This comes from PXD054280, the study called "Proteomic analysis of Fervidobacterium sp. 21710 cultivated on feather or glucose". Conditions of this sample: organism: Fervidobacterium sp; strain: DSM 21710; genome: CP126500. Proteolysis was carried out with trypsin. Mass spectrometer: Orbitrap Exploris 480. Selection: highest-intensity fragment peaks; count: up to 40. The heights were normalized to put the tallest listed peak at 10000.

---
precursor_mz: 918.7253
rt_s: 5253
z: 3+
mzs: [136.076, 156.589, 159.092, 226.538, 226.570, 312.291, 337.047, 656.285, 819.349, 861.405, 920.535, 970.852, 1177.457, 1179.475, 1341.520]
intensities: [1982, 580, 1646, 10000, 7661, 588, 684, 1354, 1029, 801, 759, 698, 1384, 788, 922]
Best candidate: VM[+15.9949]NGNFVTVYSWYDNEYGYTC[+57.0215]R (60%)
Peak assignments: y5 (656.29); y6 (819.35); y9 (1177.46); b8-H2O (861.41); immonium Y (136.08); immonium W (159.09)